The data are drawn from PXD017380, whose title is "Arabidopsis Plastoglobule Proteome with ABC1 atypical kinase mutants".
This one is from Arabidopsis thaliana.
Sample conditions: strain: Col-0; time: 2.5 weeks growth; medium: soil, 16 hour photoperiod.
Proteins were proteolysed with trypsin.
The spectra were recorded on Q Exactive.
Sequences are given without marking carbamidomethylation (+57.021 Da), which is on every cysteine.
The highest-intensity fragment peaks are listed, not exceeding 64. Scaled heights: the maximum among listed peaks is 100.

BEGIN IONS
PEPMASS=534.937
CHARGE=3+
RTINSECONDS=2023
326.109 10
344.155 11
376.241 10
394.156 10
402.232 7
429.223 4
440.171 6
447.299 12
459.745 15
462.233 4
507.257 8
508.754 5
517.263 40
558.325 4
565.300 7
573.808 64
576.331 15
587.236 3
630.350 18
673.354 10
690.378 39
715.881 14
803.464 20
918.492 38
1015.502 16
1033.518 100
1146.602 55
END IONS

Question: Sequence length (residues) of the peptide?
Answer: The peptide has 15 residues.

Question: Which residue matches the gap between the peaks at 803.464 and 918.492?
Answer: The residue mass of aspartate (D) is 115.027, which matches the gap of 115.028.

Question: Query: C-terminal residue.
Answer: Lysine (K)

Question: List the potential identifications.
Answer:
* GDGNILDDLNEATKK | 0.99

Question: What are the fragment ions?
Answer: {"326.109": "b4-H2O+", "402.232": "y7++", "447.299": "y4+", "459.745": "y8++", "508.754": "y9-NH3++", "517.263": "y9++", "558.325": "y5-H2O+", "565.300": "y10-NH3++", "573.808": "y10++", "576.331": "y5+", "630.350": "y11++", "673.354": "y6-NH3+", "690.378": "y6+", "715.881": "y13++", "803.464": "y7+", "918.492": "y8+", "1015.502": "y9-H2O+", "1033.518": "y9+", "1146.602": "y10+"}

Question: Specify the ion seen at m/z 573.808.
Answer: Peak m/z 573.808 -> y10++: the last 10 residues (LDDLNEATKK), charge 2+.